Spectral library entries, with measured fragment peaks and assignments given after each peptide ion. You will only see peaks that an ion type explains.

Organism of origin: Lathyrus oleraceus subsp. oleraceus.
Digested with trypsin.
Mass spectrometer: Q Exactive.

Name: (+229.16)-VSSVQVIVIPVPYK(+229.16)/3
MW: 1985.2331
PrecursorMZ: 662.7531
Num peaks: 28
136.076 1 imm Y
169.134 10 internal PV-CO
185.165 3 internal VI-CO
197.129 4 internal PV
211.144 1 internal IP
213.160 1 internal VI
228.134 2 internal VQ
230.170 13 cleaved tag
301.244 2 a(1)
329.238 4 b(1)
376.276 24 y(1)
416.273 3 b(2)
475.308 2 a(3)
485.292 5 b(3)-H2O
503.303 18 b(3)
539.339 14 y(2)
574.376 7 a(4)
584.361 7 b(4)-H2O
602.371 35 b(4)
636.392 81 y(3)
702.434 5 a(5)
730.430 100 b(5)
735.460 5 y(4)
801.503 6 a(6)
829.498 67 b(6)
832.513 16 y(5)
942.582 19 b(7)
1041.649 5 b(8)
Confidence: very strong, 99%

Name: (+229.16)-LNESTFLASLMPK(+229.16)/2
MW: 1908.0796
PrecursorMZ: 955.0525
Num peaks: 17
120.081 21 imm F
230.170 100 cleaved tag
315.259 12 a(1)
343.254 13 b(1)
376.275 36 y(1)
457.297 10 b(2)
473.328 75 y(2)
558.344 12 a(3)
586.338 12 b(3)
673.371 7 b(4)
746.427 10 a(5)
774.420 16 b(5)
893.492 7 a(6)
921.492 26 b(6)
1034.572 26 b(7)
1105.609 17 b(8)
1174.626 12 b(9)-H2O
Confidence: very strong, 99%